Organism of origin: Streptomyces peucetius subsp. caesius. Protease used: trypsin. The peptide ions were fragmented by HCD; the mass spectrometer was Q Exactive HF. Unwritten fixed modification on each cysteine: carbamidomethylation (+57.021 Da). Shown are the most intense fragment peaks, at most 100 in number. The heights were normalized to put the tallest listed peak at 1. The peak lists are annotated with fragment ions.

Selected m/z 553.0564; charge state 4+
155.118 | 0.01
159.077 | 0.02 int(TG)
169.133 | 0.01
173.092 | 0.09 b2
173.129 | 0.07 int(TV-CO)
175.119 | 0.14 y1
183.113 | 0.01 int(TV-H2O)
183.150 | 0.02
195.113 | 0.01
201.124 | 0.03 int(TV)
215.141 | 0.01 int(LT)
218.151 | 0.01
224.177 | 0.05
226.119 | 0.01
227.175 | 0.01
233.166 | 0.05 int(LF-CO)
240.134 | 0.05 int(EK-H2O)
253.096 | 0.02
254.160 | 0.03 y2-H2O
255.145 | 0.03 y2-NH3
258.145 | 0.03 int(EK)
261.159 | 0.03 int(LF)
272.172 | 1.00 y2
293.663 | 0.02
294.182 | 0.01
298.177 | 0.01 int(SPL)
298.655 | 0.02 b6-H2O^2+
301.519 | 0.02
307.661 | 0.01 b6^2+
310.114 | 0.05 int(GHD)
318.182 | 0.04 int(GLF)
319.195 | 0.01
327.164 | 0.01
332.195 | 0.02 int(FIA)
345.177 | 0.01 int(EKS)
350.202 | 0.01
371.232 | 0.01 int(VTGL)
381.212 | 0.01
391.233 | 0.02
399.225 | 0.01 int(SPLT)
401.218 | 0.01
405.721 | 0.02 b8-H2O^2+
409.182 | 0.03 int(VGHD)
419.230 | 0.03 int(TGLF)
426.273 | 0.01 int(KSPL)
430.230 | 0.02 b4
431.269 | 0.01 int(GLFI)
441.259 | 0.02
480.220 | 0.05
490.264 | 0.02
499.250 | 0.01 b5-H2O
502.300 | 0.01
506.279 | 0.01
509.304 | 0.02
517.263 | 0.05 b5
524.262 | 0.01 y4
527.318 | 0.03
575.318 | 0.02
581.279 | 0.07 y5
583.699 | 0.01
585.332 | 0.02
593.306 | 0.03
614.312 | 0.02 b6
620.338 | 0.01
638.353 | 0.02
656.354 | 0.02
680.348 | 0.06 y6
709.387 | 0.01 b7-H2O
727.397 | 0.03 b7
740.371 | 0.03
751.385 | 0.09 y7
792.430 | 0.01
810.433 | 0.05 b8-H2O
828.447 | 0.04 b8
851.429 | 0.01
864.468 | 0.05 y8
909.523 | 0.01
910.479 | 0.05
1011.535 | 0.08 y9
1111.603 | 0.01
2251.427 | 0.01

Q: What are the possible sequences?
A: TAEKSPLTVTGLFIAVGHDPR, probability 99%

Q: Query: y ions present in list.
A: y1, y2, y4, y5, y6, y7, y8 and y9.

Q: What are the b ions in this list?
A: b2, b4, b5, b6, b7 and b8.

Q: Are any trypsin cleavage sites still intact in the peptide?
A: The number of missed sites is 1: after K4.